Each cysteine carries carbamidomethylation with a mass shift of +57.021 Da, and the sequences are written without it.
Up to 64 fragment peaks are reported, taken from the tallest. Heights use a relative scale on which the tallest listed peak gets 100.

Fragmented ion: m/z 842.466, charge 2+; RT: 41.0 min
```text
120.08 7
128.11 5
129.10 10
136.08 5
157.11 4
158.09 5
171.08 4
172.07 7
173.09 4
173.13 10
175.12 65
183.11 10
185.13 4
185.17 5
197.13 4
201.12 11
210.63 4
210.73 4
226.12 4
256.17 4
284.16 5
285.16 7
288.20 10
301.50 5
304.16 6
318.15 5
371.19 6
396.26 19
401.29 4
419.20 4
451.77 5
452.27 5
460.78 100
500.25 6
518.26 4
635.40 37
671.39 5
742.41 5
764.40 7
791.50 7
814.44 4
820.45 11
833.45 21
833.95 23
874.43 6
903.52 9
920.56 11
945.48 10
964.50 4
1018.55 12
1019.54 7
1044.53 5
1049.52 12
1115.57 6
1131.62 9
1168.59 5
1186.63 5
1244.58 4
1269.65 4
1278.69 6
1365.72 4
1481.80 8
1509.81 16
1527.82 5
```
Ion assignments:
mz,ion
175.12,y1+ +R
288.20,y2+ +L
401.29,y3+ +L
635.40,y5+ +PH
791.50,y6+ +R
920.56,y7+ +E
460.78,y7++
742.41,y12++
201.12,b2+ +VT
1049.52,b9+
1509.81,b13+
157.11,y1-H2O+
158.09,y1-NH3+
903.52,y7-NH3+
451.77,y7-H2O++
452.27,y7-NH3++
1018.55,y8-NH3+
1131.62,y9-NH3+
1278.69,y10-NH3+
1365.72,y11-NH3+
183.11,b2-H2O+
284.16,b3-H2O+
371.19,b4-H2O+
518.26,b5-H2O+
173.13,a2+
1481.80,a13+
833.45,precursor-H2O++
833.95,precursor-NH3++
120.08,imm F
Leading candidate: VTTSFIDERPHLLR, probability 99%
Modifications: none | Formula: C75H122N22O22 | Theoretical neutral mass: 1682.9104 Da | Explained intensity: 68% | Bond coverage: 7 of 13 | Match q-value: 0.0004 | Observed mass: 1682.917 Da

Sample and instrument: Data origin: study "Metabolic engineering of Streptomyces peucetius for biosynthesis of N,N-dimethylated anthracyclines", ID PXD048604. The sample was taken from Streptomyces peucetius subsp. caesius. The peptides come from proteins digested with trypsin. Data were collected with HCD fragmentation on Q Exactive HF.